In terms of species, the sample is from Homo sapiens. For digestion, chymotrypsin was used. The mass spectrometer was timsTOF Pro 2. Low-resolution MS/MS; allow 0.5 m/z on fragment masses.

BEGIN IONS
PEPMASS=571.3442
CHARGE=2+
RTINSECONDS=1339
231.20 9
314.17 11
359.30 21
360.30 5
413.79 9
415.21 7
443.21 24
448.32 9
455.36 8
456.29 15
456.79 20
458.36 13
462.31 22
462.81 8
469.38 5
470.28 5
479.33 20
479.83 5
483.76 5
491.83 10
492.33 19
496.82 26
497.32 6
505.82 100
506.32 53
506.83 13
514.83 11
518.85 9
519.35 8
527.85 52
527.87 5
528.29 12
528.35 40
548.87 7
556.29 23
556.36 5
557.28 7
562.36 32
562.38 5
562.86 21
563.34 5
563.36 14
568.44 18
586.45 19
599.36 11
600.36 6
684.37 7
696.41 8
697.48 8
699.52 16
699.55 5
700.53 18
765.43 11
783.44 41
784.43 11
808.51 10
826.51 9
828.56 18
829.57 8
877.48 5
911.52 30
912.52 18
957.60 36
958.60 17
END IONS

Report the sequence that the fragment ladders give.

Taking the precursor at m/z 571.3442 with its charge of 2+, we get a neutral mass of 1140.674 Da.

In the y series, reading runs from the C-terminus and begins at water plus a proton (19.018):
y2 231.20: +212.18 = a mass that would fit D + P, or L/I + V
y3 359.30: +128.10 = K/Q
y4 458.36: +99.06 = V
y5 586.45: +128.09 = K/Q
y6 699.52: +113.07 = L/I
y7 828.56: +129.04 = E
y8 957.60: +129.04 = E
Spacing between the final y ion and MH+: 184.08 = a mass that would fit A + L/I, or P + S

We read the b series from the N-terminus, starting from a proton (1.007):
b? 314.17: +313.16 = a gap of unknown composition
b? 443.21: +129.04 = E
b? 556.29: +113.08 = L/I
b? 684.37: +128.08 = K/Q
b? 783.44: +99.07 = V
b? 911.52: +128.08 = K/Q
Last b ion to whole peptide (MH+, less water): 212.15 = a mass that would fit D + P, or L/I + V

These singly charged ions give only part of the sequence: <gap 184.08>EEL(K/Q)V(K/Q)<gap 212.18>. Any L could be I.

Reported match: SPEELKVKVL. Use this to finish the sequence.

- SP: calculated 184.085, observed 184.08
- VL: calculated 212.152, observed 212.18
Total: 1140.675 Da calculated, 1140.674 Da from the precursor.

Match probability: 99%
Matched peaks: 231.20 = y2 | 314.17 = b3 | 359.30 = y3 | 360.30 = y3 isotope | 415.21 = a4 | 443.21 = b4 | 456.29 = b8^2+ | 458.36 = y4 | 470.28 = y8-H2O^2+ | 479.33 = y8^2+ | 505.82 = b9^2+ | 527.85 = y9^2+ | 556.29 = b5 | 562.36 = prec-H2O^2+ | 586.45 = y5 | 684.37 = b6 | 699.52 = y6 | 765.43 = b7-H2O | 783.44 = b7 | 784.43 = b7 isotope | 828.56 = y7 | 829.57 = y7 isotope | 911.52 = b8 | 912.52 = b8 isotope | 957.60 = y8 | 958.60 = y8 isotope